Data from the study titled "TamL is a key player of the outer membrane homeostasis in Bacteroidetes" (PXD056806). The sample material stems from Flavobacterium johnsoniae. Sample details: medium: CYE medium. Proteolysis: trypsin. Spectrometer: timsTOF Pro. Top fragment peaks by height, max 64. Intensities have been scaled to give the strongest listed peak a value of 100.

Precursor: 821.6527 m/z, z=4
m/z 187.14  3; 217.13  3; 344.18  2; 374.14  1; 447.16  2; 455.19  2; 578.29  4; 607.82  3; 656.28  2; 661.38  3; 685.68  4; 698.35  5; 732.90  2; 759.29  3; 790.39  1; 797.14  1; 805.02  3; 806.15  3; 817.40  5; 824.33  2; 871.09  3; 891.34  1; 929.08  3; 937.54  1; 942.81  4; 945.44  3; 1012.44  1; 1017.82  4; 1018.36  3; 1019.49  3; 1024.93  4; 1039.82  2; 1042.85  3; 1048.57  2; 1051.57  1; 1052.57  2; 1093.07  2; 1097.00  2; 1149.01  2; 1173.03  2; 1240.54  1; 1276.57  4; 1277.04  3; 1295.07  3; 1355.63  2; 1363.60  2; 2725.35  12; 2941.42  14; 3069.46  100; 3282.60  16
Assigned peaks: 187.14 [a2]; 344.18 [b3]; 607.82 [y10^2+]; 656.28 [b6-H2O]; 661.38 [y6]; 732.90 [y12^2+]; 817.40 [parent-NH3^4+]; 937.54 [y8]; 1051.57 [y9]; 1363.60 [b12]; 3069.46 [y26]
Best candidate: TIEDTNQNGQFDKNDVLHYNYIDLASKK, 90%
PTMs: none; Error: +0.7 ppm; Share of listed intensity explained: 48%; Precursor neutral mass: 3282.582 Da; Stretches of unproven order: T1-I2, D4-D12, K13-V16, L17-H18, Y21-I22, D23-K28